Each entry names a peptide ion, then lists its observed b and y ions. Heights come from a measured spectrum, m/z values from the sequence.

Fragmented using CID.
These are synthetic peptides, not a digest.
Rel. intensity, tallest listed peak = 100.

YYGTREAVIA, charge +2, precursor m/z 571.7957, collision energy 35
[203.139,14] y2
[302.207,2] y3
[327.134,7] b2
[384.155,2] b3
[470.730,22] b8 2+
[485.203,1] b4
[490.264,2] y9 2+
[527.272,100] b9 2+
[641.304,4] b5
[658.388,1] y6
[759.436,1] y7
[770.347,2] b6
[816.457,26] y8
[841.384,9] b7
[940.452,88] b8
[1053.536,1] b9

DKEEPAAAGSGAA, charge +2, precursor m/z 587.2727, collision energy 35
[218.114,3] y3
[244.129,3] b2
[305.146,3] y4
[362.167,21] y5
[371.174,1] b7 2+
[373.172,5] b3
[406.693,1] b8 2+
[433.204,32] y6
[435.204,2] b9 2+
[478.720,17] b10 2+
[502.214,48] b4
[504.241,22] y7
[507.230,13] b11 2+
[529.759,14] y12 2+
[542.749,100] b12 2+
[575.278,23] y8
[599.267,1] b5
[670.304,17] b6
[672.331,67] y9
[741.341,51] b7
[801.374,5] y10
[812.378,52] b8
[869.400,8] b9
[930.416,7] y11
[956.432,13] b10
[1013.453,5] b11
[1084.491,1] b12

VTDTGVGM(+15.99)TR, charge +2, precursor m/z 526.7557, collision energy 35
[175.119,5] y1
[201.123,18] b2
[276.167,9] y2
[316.150,7] b3
[318.660,2] y6 2+
[417.198,30] b4
[423.202,9] y3
[426.698,9] y8 2+
[474.219,18] b5
[477.221,14] y9 2+
[480.223,100] y4
[573.288,41] b6
[579.292,27] y5
[630.309,2] b7
[636.313,48] y6
[737.361,27] y7
[777.345,5] b8
[852.388,59] y8
[878.392,5] b9
[953.436,7] y9

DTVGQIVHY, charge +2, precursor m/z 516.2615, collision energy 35
[182.081,5] y1
[217.082,17] b2
[316.150,9] b3
[319.140,33] y2
[330.179,1] y5 2+
[373.172,6] b4
[408.224,30] y7 2+
[418.208,21] y3
[425.725,15] b8 2+
[458.748,3] y8 2+
[501.230,12] b5
[531.293,25] y4
[614.314,11] b6
[659.351,12] y5
[713.383,22] b7
[716.373,100] y6
[815.441,45] y7
[850.442,9] b8

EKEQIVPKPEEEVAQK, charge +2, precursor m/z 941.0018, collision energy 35
[346.208,3] y3
[387.187,1] b3
[445.277,3] y4
[574.320,3] y5
[628.330,4] b5
[703.362,4] y6
[727.398,12] b6
[747.912,5] y13 2+
[768.401,1] b13 2+
[803.920,6] b14 2+
[812.433,13] y14 2+
[824.451,1] b7
[867.949,17] b15 2+
[876.481,9] y15 2+
[929.457,11] y8
[952.546,2] b8
[1057.552,3] y9
[1154.605,100] y10
[1178.642,2] b10
[1253.674,30] y11
[1307.684,2] b11
[1366.758,5] y12
[1436.727,3] b12
[1535.795,4] b13
[1606.832,5] b14

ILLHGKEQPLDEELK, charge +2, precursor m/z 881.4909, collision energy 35
[260.197,5] y2
[389.239,3] y3
[477.318,20] b4
[518.282,28] y4
[534.340,9] b5
[565.340,6] b10 2+
[614.825,5] y10 2+
[622.854,11] b11 2+
[633.309,11] y5
[643.335,5] y11 2+
[662.435,16] b6
[687.375,8] b12 2+
[711.865,100] y12 2+
[746.393,6] y6
[751.896,47] b13 2+
[768.407,61] y13 2+
[791.477,12] b7
[808.438,62] b14 2+
[824.949,25] y14 2+
[843.446,59] y7
[919.536,45] b8
[971.504,9] y8
[1016.589,3] b9
[1100.547,23] y9
[1129.673,11] b10
[1228.642,16] y10
[1244.700,33] b11
[1285.663,55] y11
[1373.742,8] b12
[1422.722,8] y12
[1502.785,16] b13
[1535.806,2] y13
[1615.869,3] b14

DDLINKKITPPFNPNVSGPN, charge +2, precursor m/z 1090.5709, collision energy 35
[344.145,3] b3
[374.167,1] y4
[457.229,4] b4
[473.235,2] y5
[569.827,2] b10 2+
[571.272,3] b5
[684.331,19] y7
[699.367,3] b6
[741.391,1] y14 2+
[797.435,2] b14 2+
[798.374,10] y8
[805.438,2] y15 2+
[827.462,7] b7
[854.457,5] b15 2+
[862.460,4] y16 2+
[903.991,7] b16 2+
[919.002,3] y17 2+
[940.546,19] b8
[945.442,2] y9
[947.507,8] b17 2+
[975.544,40] y18 2+
[1024.544,30] b19 2+
[1033.057,17] y19 2+
[1041.594,84] b9
[1042.495,26] y10
[1138.647,3] b10
[1139.548,100] y11
[1240.596,19] y12
[1353.680,3] y13
[1382.768,14] b12
[1481.775,7] y14
[1496.811,25] b13
[1593.864,1] b14
[1609.870,2] y15
[1707.906,3] b15
[1723.913,2] y16
[1806.975,3] b16

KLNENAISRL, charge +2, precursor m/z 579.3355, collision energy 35
[242.186,7] b2
[288.203,7] y2
[356.229,3] b3
[375.235,23] y3
[435.738,1] b8 2+
[485.272,10] b4
[488.319,21] y4
[513.788,51] b9 2+
[515.288,8] y9 2+
[559.356,24] y5
[599.315,2] b5
[670.352,5] b6
[673.399,51] y6
[783.436,14] b7
[802.442,26] y7
[870.468,2] b8
[916.485,100] y8
[1029.569,65] y9